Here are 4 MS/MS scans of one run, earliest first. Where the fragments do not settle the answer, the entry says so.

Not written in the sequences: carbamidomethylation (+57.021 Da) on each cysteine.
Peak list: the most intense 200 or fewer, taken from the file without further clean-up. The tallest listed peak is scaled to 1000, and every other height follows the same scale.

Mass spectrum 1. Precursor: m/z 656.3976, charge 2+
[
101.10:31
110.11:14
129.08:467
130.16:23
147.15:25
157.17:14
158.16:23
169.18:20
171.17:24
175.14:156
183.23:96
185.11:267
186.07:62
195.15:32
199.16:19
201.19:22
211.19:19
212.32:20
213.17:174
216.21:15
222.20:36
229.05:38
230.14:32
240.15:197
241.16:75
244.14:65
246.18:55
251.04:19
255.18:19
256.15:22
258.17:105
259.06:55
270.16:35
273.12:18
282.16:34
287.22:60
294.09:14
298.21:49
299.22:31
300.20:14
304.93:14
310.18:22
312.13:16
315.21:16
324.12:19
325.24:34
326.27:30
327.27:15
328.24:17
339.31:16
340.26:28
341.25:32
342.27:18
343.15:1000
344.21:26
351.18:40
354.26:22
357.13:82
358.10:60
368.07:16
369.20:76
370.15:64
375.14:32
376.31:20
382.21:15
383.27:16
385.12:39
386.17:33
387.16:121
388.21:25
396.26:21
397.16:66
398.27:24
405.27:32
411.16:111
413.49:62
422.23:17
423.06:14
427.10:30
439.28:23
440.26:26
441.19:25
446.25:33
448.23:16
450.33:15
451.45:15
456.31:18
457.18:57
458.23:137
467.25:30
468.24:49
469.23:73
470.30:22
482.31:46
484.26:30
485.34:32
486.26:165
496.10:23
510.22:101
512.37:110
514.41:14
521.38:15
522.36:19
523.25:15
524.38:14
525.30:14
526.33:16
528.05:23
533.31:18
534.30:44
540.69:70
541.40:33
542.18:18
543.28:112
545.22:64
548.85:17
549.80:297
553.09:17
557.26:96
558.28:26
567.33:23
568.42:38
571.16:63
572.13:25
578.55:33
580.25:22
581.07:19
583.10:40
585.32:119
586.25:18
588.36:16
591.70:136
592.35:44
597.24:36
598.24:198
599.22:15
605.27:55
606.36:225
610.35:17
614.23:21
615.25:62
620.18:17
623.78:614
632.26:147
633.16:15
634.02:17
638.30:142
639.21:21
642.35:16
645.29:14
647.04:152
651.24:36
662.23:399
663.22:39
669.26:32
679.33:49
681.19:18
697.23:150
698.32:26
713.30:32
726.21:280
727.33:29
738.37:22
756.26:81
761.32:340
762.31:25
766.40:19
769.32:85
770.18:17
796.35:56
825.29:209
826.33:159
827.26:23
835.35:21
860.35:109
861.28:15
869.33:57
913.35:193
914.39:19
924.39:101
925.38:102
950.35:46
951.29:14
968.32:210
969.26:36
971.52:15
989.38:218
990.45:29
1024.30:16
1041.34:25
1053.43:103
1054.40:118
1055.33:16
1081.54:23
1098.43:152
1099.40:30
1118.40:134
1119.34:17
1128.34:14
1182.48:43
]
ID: KGRAQIGLIEAR
Estimated probability: 0.80
Also possible: other, probability 0.20
Fragment ions: y1 (175.14), y3-H2O (357.13), y2 (246.18), b3-NH3 (325.24), b5 (541.40), y3 (375.14), a1 (101.10), b4-NH3 (396.26), b2-NH3 (169.18)

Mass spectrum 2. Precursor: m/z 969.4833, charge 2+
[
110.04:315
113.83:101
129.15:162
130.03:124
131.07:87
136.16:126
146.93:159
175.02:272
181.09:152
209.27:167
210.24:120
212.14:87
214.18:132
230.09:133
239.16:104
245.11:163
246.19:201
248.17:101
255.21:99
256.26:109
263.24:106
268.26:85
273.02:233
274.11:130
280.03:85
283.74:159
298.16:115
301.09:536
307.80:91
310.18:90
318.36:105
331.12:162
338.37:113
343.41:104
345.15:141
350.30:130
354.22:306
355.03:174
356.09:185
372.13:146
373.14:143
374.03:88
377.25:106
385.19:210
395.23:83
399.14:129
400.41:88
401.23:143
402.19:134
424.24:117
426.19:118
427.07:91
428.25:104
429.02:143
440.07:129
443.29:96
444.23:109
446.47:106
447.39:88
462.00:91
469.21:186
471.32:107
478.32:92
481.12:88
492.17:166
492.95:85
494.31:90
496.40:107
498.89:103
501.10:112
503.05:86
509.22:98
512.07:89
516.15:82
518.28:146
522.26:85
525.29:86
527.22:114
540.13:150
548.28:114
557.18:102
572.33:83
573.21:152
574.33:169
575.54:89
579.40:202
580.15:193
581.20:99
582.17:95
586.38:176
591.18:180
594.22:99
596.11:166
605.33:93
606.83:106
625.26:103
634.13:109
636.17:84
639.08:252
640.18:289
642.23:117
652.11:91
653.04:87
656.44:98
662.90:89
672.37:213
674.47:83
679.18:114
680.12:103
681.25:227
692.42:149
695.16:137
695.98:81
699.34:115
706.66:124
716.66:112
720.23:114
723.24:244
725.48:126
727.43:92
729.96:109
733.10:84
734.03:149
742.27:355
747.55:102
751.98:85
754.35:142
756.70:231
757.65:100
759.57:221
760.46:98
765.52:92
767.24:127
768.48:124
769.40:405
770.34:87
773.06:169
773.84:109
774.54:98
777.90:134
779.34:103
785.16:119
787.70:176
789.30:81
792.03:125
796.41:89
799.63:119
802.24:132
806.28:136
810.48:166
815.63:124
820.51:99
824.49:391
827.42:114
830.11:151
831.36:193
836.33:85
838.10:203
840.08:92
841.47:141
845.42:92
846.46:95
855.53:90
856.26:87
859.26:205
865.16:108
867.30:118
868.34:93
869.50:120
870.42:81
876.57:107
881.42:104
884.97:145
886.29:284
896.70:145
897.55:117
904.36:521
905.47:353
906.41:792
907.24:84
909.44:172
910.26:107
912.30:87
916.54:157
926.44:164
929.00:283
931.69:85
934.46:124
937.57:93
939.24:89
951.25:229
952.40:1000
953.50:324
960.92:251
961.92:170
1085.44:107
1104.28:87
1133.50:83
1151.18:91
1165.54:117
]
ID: no reliable match

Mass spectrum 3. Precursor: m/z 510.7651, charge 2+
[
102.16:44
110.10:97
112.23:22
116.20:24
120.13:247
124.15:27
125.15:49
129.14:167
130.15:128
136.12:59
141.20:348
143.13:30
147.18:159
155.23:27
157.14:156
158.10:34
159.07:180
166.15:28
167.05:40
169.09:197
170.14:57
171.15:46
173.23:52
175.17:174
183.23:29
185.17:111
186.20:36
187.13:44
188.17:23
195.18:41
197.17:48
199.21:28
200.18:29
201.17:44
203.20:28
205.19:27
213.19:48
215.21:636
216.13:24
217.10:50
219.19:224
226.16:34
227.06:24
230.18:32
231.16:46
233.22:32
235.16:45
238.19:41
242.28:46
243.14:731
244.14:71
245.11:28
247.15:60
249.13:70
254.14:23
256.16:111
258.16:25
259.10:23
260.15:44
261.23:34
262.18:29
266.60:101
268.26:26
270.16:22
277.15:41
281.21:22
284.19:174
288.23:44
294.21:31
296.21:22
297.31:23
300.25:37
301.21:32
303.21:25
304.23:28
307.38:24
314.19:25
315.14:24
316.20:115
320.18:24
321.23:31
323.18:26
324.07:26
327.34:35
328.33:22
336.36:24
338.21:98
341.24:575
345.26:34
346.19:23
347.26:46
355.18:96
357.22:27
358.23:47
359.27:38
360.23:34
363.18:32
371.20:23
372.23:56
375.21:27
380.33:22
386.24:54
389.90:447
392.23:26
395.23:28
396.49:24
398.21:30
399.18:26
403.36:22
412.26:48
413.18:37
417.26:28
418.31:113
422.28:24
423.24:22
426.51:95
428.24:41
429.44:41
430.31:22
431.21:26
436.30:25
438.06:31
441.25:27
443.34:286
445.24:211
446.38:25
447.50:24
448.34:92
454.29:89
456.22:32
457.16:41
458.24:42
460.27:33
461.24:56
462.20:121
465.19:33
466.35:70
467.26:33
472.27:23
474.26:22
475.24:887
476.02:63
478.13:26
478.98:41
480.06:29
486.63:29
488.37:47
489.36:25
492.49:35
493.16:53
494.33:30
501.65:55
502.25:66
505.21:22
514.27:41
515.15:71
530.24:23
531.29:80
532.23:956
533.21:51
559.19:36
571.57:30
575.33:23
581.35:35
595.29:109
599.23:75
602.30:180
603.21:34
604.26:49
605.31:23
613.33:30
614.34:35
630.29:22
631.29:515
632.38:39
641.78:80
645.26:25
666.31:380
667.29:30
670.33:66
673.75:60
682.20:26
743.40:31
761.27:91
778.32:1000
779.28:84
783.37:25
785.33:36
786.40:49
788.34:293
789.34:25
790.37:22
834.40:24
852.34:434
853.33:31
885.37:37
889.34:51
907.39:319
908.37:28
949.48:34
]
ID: not identified

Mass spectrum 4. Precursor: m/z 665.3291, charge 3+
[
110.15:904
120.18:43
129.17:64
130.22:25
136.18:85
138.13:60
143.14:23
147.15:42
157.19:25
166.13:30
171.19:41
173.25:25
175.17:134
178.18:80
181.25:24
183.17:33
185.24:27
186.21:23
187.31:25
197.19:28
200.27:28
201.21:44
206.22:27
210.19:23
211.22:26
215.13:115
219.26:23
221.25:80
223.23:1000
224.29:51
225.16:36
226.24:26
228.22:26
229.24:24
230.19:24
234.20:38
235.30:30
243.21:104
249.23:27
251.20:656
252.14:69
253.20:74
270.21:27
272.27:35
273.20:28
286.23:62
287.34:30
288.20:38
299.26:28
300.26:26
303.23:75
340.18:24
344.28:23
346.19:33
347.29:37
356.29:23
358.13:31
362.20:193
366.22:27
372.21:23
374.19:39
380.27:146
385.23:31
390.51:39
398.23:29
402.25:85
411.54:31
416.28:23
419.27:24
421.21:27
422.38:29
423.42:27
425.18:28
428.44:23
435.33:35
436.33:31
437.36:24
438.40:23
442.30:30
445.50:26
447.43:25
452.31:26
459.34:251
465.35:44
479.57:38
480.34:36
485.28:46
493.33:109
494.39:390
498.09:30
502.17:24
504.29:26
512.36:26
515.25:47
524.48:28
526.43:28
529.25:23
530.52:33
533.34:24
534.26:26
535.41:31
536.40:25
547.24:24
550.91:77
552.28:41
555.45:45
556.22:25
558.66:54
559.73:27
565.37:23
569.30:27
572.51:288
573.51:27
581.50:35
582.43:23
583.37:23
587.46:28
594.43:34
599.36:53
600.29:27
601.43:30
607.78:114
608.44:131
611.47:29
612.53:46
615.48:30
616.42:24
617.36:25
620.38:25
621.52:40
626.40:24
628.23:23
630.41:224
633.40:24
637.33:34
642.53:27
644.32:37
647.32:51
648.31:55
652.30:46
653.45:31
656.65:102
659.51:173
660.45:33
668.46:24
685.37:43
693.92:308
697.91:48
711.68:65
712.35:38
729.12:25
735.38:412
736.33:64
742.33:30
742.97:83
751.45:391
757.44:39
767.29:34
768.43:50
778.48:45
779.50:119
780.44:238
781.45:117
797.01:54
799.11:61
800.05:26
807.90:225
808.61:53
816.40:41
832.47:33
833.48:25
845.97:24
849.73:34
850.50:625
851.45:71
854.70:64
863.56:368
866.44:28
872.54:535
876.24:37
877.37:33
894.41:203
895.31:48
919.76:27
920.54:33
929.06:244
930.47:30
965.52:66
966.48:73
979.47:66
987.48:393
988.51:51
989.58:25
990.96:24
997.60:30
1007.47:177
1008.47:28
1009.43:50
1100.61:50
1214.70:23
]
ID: no peptide assigned

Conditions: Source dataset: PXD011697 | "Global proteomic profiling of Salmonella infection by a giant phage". Sampled organism(s): Salmonella phage SPN3US. Sample details: material: cells; medium: M9CA medium with glucose. Proteins were cut into peptides with trypsin. MS used: Orbitrap Fusion Lumos. The fragment scans are low resolution (about ±0.5 m/z).